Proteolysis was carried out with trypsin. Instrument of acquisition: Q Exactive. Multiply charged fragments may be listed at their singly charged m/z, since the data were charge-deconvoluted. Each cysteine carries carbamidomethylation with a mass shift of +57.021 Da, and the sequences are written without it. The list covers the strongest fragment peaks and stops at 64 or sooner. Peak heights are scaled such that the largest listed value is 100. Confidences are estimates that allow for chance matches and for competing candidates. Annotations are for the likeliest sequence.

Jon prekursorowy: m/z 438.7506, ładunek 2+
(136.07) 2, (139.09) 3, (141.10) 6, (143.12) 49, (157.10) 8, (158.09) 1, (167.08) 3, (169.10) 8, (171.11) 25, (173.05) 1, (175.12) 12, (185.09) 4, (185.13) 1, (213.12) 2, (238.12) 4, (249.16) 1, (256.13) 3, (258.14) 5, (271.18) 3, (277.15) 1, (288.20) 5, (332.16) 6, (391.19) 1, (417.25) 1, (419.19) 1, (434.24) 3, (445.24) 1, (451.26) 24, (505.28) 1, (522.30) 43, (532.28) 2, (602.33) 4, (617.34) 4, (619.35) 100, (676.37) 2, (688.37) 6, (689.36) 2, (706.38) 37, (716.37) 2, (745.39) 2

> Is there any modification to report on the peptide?
No, none to report.

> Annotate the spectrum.
136.07 immonium Y; 141.10 internal-PA-CO; 143.12 a2; 157.10 internal-SP-CO; 158.09 y1-NH3; 167.08 internal-SP-H2O; 169.10 internal-PA; 171.11 b2; 175.12 y1; 185.09 internal-SP; 238.12 internal-SPA-H2O; 249.16 internal-YL-CO; 256.13 internal-SPA; 258.14 b3; 271.18 y2-NH3; 277.15 internal-YL; 288.20 y2; 332.16 internal-PAY; 419.19 internal-SPAY; 434.24 y3-NH3; 445.24 internal-PAYL; 451.26 y3; 505.28 y4-NH3; 522.30 y4; 602.33 y5-NH3; 619.35 y5; 688.37 y6-H2O; 689.36 y6-NH3; 706.38 y6

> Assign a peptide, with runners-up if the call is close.
- GLSPAYLR	very strong

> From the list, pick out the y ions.
y1, y2, y3, y4, y5 and y6.

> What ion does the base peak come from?
The peak at m/z 619.35 is assigned to y5, which represents the last 5 residues (PAYLR), charge 1+.

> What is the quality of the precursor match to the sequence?
Calculated m/z: 438.7505; error: +0.2 ppm.